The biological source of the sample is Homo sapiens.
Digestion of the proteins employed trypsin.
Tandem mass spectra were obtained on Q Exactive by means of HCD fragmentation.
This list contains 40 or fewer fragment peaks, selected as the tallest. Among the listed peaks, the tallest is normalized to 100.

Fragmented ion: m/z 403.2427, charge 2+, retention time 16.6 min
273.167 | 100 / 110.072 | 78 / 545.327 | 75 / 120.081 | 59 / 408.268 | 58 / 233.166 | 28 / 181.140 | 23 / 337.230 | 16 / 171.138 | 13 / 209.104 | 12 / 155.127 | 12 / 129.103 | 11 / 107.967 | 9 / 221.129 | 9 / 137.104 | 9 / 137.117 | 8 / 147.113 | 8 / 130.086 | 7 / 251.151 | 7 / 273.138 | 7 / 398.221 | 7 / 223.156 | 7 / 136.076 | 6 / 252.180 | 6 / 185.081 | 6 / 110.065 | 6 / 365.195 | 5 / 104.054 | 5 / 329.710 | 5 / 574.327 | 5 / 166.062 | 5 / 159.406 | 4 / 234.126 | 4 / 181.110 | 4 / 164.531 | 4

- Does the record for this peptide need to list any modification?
  Yes. Present: a heavy SILAC label on R7.

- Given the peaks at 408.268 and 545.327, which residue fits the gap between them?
  Taking the difference yields 137.059, in agreement with histidine (H), residue mass 137.059.

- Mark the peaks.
  181.140 -> y1; 408.268 -> y4; 545.327 -> y5; 273.167 -> y5^2; 329.710 -> y6^2; 398.221 -> b3; 233.166 -> a2; 223.156 -> int(IH-28); 251.151 -> int(IH); 365.195 -> int(HGIG); 110.072 -> imm H; 120.081 -> imm F

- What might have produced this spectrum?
  - FIHGIGR[+6.0201] (95%)